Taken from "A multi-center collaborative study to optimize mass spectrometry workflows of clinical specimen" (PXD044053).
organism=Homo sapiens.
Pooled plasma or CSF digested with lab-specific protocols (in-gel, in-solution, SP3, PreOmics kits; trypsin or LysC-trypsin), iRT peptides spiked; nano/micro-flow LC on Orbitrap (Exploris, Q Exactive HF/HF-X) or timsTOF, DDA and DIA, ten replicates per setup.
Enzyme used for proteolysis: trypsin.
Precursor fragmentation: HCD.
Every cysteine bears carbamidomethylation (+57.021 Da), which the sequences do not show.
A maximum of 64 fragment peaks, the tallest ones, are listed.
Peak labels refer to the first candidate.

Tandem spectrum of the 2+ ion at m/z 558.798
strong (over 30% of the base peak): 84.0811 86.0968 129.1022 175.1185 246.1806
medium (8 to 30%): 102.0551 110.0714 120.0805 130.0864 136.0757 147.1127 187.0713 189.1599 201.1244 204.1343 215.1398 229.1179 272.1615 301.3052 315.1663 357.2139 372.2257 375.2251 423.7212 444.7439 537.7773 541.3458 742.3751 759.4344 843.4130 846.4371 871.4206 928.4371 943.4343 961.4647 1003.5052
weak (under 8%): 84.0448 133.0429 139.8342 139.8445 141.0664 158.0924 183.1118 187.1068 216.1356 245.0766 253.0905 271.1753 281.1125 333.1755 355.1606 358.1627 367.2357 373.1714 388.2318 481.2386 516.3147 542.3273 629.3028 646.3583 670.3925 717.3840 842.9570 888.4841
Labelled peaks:
147.1127,y1 +K
246.1806,y2 +V
375.2251,y3 +E
888.4841,y7
444.7439,y7²⁺
229.1179,b2 +DI
742.3751,b6
871.4206,b7 +E
129.1022,y1-H2O
130.0864,y1-NH3
357.2139,y3-H2O
201.1244,a2
358.1627,internal IDE
84.0448,E-H2O immonium
84.0811,K-NH3 immonium
86.0968,L/I immonium
102.0551,E immonium
Proposed peptide: DIRIDEEVK
Assignment confidence: 60%
Close rivals: something unlisted, 40%